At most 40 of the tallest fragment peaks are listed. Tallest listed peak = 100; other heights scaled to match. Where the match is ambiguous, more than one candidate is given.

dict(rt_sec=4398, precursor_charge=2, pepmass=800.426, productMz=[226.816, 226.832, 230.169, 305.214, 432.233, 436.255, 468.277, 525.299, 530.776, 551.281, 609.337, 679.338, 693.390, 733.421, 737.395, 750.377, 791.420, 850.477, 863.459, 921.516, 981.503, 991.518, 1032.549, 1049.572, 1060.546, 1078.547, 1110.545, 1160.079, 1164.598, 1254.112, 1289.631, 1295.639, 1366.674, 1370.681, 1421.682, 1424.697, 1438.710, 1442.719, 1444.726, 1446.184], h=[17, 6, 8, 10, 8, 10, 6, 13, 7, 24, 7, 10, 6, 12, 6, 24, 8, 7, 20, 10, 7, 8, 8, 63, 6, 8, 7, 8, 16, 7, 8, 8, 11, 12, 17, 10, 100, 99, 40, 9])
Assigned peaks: y(5) at 609.337, y(6) at 737.395, y(7) at 850.477, y(8) at 921.516, y(9) at 1049.572, y(10) at 1164.598, b(1) at 436.255, b(2) at 551.281, b(3) at 679.338, b(4) at 750.377, b(5) at 863.459, b(6) at 991.518, b(7) at 1078.547, y(9)-NH3 at 1032.549, b(7)-H2O at 1060.546, p-H2O^2+ at 791.420, intact tag at 305.214
Assignment: [TMTpro]-MDQALQSYLAR (firm, 99%)
PTMs: a TMTpro tag on the N-terminus
Molecular formula: C63[13C]7H115N17[15N]2O21S
Explained intensity: 36%
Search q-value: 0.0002
Protein match: S1 motif domain-containing protein (Bd0954, Q6MPA5)
Position in protein: 1-11
Protein's organism: Bdellovibrio bacteriovorus
Measured neutral mass: 1598.837 Da

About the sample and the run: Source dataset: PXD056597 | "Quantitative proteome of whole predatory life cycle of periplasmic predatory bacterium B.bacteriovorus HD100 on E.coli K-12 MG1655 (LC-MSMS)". The analysed material came from Bdellovibrio bacteriovorus HD100. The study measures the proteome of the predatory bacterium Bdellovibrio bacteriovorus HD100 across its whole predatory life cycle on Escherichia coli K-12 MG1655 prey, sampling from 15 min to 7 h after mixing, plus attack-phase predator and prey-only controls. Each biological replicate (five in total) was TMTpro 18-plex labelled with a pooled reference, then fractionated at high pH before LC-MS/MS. The protease used was trypsin. Acquisition instrument: Orbitrap Fusion Lumos.